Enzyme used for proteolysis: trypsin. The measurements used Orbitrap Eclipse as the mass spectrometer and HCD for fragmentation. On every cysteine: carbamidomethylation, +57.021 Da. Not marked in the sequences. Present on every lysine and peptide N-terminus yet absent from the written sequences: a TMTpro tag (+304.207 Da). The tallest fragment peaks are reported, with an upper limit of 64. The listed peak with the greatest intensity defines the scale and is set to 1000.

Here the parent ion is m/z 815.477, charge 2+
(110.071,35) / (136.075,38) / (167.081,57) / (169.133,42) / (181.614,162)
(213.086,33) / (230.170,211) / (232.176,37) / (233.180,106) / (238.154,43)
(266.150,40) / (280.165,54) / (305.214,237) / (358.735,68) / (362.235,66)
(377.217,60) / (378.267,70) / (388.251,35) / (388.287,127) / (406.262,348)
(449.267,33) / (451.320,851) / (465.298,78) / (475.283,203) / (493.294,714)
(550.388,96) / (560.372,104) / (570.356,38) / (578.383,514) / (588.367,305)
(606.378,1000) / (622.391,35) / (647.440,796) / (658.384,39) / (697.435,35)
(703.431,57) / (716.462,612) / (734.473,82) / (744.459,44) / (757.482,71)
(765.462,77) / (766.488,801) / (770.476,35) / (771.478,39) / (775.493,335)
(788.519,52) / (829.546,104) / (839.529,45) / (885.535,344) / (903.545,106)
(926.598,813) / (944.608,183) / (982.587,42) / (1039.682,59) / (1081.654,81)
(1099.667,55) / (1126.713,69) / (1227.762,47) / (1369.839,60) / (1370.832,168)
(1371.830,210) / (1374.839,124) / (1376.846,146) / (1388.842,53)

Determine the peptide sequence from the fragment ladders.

Precursor at m/z 815.477 and 2+, hence neutral mass 1628.939 Da.

In the y series, reading runs from the C-terminus and begins at water plus a proton (19.018):
y1 451.320: +432.302 = K(+304.21)
y2 550.388: +99.068 = V
y3 647.440: +97.052 = P
Subtracting the last y ion from MH+: 982.51 = residues left unassigned

Stepping through the b ions from the N-terminus, beginning from a proton (1.007):
b1 406.262: +405.255 = T with the terminal +304.21
b2 493.294: +87.032 = S
b3 606.378: +113.084 = L/I
b4 703.431: +97.053 = P

Across the two ladders, b 703.431 to the complement of y 647.440: 280.08 = residues left unassigned

Combined: TSLP[gap 280.08]PVK. These steps give only the mass of each gap. I and L are not distinguished.

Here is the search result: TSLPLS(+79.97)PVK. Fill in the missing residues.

LS(+79.97) accounts for the 280.08 gap (calc. 280.082).
Peptide mass: 1628.940 Da (calculated).

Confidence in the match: 99%
Fragment matches:
ion	m/z
cleaved tag	305.214
y4-H3PO4 2+	358.735
a1	378.267
b1	406.262
y1	451.320
a2	465.298
b2-H2O	475.283
b2	493.294
y2	550.388
a3	578.383
b3-H2O	588.367
b3	606.378
y3	647.440
b4	703.431
y4-H3PO4	716.462
parent-H3PO4 2+	766.488
y5-H3PO4	829.546
b6-H3PO4	885.535
y6-H3PO4	926.598
b7-H3PO4	982.587
y7-H3PO4	1039.682
b8-H3PO4	1081.654
y8-H3PO4	1126.713